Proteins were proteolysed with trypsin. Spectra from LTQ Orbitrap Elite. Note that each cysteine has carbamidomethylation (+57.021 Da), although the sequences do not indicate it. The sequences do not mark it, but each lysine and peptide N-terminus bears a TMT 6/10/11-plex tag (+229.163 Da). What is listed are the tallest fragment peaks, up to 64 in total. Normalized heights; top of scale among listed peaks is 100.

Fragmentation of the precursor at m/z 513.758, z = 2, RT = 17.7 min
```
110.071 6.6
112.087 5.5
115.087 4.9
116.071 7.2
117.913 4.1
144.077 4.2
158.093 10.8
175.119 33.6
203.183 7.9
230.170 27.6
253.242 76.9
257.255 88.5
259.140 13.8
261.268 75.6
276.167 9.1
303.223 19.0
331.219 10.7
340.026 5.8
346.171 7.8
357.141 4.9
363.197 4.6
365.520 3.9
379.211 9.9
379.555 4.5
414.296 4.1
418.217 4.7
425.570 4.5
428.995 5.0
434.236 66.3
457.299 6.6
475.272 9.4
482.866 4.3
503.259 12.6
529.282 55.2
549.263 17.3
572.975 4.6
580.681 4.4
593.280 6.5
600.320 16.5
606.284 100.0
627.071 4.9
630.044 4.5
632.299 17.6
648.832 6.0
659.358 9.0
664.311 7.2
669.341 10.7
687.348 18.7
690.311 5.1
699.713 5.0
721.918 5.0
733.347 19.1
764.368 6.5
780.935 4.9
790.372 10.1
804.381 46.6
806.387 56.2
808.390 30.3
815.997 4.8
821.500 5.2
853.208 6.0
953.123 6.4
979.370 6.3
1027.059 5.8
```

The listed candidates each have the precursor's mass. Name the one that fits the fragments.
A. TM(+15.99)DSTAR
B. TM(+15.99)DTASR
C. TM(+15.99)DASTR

Option: C; peptide: TM(+15.99)DASTR.

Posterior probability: 0.99
What each peak is:
175.119 → y1 +R
276.167 → y2 +T
363.197 → y3 +S
434.236 → y4 +A
549.263 → y5 +D
331.219 → b1 +T
593.280 → b3 +M(+15.99)D
664.311 → b4 +A
158.093 → y1-NH3
259.140 → y2-NH3
346.171 → y3-NH3
632.299 → y6-CH4SO
529.282 → b3-CH4SO
600.320 → b4-CH4SO
687.348 → b5-CH4SO
733.347 → b5-H2O
303.223 → a1
112.087 → imm(R-NH3)
230.170 → cleaved tag